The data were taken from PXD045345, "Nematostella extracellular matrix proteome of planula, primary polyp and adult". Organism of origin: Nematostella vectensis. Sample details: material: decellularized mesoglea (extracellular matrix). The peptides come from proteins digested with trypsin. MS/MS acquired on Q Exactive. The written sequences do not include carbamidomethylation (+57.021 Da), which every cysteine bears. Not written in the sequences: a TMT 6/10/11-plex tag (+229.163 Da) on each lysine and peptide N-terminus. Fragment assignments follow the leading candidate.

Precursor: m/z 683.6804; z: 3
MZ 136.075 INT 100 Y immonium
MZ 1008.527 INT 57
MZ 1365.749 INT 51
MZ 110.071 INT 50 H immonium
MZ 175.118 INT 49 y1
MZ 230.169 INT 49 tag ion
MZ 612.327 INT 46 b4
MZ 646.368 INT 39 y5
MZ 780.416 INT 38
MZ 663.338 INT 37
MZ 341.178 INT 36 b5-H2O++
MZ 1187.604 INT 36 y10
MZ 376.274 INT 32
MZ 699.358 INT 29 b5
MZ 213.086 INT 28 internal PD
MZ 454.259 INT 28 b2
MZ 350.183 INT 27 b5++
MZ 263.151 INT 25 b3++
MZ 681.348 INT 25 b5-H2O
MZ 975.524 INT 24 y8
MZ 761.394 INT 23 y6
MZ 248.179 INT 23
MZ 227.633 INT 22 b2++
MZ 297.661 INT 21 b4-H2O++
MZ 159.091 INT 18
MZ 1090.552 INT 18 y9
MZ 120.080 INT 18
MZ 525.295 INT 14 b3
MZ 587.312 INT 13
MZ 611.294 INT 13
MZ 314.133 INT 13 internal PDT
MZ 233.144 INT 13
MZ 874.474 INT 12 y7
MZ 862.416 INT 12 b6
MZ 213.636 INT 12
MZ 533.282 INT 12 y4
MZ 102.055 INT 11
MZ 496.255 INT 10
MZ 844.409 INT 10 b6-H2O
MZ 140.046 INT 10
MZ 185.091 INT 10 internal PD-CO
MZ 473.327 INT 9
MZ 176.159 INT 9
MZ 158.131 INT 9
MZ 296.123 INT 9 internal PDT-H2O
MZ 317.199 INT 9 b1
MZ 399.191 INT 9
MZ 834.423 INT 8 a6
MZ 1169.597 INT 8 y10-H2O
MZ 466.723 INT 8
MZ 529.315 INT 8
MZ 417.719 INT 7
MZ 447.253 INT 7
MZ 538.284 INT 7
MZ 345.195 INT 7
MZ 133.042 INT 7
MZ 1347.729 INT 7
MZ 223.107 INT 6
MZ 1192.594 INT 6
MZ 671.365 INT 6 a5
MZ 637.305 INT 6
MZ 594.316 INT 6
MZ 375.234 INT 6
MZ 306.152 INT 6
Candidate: SHASSYPDTLDLNLMR 0.99
Mods: only the fixed ones
Protein match: Uncharacterized protein (NEMVEDRAFT_v1g244006, A7SAN8)
Protein positions: 497-512
Protein's organism: Nematostella vectensis